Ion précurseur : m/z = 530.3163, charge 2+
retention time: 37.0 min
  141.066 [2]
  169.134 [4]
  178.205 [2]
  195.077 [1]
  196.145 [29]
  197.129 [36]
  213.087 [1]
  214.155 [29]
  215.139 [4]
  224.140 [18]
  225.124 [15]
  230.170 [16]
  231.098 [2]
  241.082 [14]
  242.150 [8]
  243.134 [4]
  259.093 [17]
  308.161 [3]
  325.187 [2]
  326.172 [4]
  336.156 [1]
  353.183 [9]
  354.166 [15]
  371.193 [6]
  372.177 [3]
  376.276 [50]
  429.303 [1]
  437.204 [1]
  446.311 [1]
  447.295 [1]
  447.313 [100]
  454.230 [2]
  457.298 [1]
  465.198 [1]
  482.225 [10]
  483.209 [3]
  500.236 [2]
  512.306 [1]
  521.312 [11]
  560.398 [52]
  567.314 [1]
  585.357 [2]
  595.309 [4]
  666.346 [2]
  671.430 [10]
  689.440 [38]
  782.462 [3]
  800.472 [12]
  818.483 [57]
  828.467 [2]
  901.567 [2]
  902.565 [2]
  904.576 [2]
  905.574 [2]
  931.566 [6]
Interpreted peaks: {"376.28": "y1 +K[TMT6plex]", "447.31": "y2 +A", "560.40": "y3 +L", "689.44": "y4 +E", "818.48": "y5 +E", "931.57": "y6 +L", "242.15": "b2 +QL", "371.19": "b3 +E", "500.24": "b4 +E", "429.30": "y2-H2O", "671.43": "y4-H2O", "800.47": "y5-H2O", "224.14": "b2-H2O", "225.12": "b2-NH3", "353.18": "b3-H2O", "354.17": "b3-NH3", "482.23": "b4-H2O", "483.21": "b4-NH3", "595.31": "b5-H2O", "666.35": "b6-H2O", "214.16": "a2", "521.31": "p-H2O++", "215.14": "internal LE-CO", "231.10": "internal EE-CO", "241.08": "internal EE-H2O", "243.13": "internal LE", "259.09": "internal EE", "372.18": "internal LEE", "230.17": "whole tag"}
Best hit: QLEELAK[TMT6plex], 99%
Mods: a TMT 6/10/11-plex tag on K7
Precursor mass error: +0.5 ppm
Matched intensity: 83%
Bond coverage: 6 of 6
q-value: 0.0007
From protein: Glutathione synthetase (Gss, P51855)
Location: 14-20
Precursor neutral mass: 1058.618 Da
Order taken from the database: none

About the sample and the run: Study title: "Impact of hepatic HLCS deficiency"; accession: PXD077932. Taxon: Mus musculus. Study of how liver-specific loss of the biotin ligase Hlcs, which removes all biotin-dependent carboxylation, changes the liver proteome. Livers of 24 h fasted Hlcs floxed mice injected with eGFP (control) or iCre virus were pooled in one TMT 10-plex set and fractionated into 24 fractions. Recorded for this sample: run type: fraction series; material: liver; genotype: Hlcs floxed; time: 24 h fasted; tmt mix: eGFP-injected control and iCre-injected Hlcs liver knockout; fraction: 9. Proteins were cut into peptides with trypsin. Instrument and fragmentation method: Orbitrap Fusion Lumos, HCD.